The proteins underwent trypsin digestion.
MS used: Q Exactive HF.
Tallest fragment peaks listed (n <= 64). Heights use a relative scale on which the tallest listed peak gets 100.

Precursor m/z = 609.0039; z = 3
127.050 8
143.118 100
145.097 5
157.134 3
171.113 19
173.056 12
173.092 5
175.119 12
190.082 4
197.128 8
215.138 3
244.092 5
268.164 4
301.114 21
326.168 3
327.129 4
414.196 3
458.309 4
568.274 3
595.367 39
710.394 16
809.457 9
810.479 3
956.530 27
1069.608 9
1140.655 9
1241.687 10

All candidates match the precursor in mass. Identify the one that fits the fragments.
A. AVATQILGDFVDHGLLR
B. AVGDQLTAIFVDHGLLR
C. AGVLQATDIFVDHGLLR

B, sequence AVGDQLTAIFVDHGLLR. A count of matched b and y ions gives 8 for A, 10 for B and 7 for C.

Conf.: very high
Peak assignments: 175.119 is y1 +R, 458.309 is y4 +GLL, 595.367 is y5 +H, 710.394 is y6 +D, 809.457 is y7 +V, 956.530 is y8 +F, 1069.608 is y9 +I, 1140.655 is y10 +A, 1241.687 is y11 +T, 171.113 is b2 +AV, 143.118 is a2, 145.097 is internal-TA-CO, 173.056 is internal-GD, 173.092 is internal-TA, 197.128 is internal-LT-H2O, 215.138 is internal-LT, 244.092 is internal-DQ, 301.114 is internal-GDQ, 414.196 is internal-GDQL